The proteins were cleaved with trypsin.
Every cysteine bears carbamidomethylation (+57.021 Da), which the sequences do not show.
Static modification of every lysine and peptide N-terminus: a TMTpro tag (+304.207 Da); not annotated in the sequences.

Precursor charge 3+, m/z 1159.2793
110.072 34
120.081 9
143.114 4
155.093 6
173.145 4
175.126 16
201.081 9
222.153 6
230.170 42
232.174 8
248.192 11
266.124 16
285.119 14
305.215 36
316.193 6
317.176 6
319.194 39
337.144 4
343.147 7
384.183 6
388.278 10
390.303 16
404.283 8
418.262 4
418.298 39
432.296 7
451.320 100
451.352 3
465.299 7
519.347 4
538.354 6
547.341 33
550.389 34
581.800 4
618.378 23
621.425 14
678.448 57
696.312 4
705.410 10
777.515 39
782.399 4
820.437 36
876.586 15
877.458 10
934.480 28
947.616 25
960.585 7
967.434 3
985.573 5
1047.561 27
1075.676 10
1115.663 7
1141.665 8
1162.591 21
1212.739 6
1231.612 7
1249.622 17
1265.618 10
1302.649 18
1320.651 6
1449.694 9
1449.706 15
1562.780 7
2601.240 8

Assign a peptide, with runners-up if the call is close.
{"LEASDGGLDSAELAAELGMEHQAVVGAVK": "confident"}

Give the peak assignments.
110.072 Imm-H; 266.124 HQ internal; 305.215 whole tag; 390.303 a1; 418.298 b1; 451.320 y1; 519.347 a2; 547.341 b2; 550.389 y2; 618.378 b3; 621.425 y3; 678.448 y4; 705.410 b4; 777.515 y5; 820.437 b5; 876.586 y6; 877.458 b6; 934.480 b7; 947.616 y7; 1047.561 b8; 1075.676 y8; 1162.591 b9; 1212.739 y9; 1231.612 b10-H2O; 1249.622 b10; 1302.649 b11-H2O; 1320.651 b11; 1449.706 b12; 1562.780 b13

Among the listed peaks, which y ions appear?
y1, y2, y3, y4, y5, y6, y7, y8 and y9.

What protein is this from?
Phenylalanine--tRNA ligase alpha subunit (FARSA, Q9Y285), residues 14 to 42.

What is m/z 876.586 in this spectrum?
That peak, m/z 876.586, is y6: the last 6 residues (VVGAVK), charge 1+.